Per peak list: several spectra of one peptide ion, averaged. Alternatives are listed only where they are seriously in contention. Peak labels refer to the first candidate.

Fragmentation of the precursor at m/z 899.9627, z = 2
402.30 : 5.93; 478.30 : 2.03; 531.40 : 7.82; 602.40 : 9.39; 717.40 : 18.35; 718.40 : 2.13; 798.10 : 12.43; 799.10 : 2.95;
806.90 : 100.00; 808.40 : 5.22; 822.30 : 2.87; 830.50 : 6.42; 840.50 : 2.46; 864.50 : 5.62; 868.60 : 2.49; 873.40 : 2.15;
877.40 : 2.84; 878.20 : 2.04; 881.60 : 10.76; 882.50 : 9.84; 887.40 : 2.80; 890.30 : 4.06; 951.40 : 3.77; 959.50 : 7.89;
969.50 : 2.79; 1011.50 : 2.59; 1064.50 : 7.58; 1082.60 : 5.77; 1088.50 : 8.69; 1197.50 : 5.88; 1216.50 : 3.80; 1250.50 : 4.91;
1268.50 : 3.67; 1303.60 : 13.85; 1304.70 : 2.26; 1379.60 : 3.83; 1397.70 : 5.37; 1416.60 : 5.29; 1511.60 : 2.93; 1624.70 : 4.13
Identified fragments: y14²⁺ = 806.90, y6 = 717.40, y11 = 1303.60, y14-H2O²⁺ = 798.10, y5 = 602.40, y9 = 1088.50, y8 = 959.50, y4 = 531.40, b10-H2O = 1064.50, y7 = 830.50, y3 = 402.30, b11 = 1197.50, b10 = 1082.60, b13 = 1397.70, y12 = 1416.60, b12-H2O = 1250.50, b15 = 1624.70, b13-H2O = 1379.60, y10 = 1216.50, b9-H2O = 951.40, b14 = 1511.60, b9 = 969.50, b8 = 840.50, y11 M+1 = 1304.70, y6 M+1 = 718.40, b5-H2O = 478.30
Potential peptides:
* SVPVLSQEEIDAENLR (confidence 99%)
Elemental formula: C76H127N21O29
Monoisotopic mass: 1797.9109 Da
Matched intensity: 81%
From protein: Probable coatomer subunit gamma (sec21, P87140)
Species: Schizosaccharomyces pombe
Order taken from the database: S1-V2, P3-V4

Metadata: This one is from Schizosaccharomyces pombe. The method of fragmentation was CID. Fragment m/z values are accurate only to about 0.5.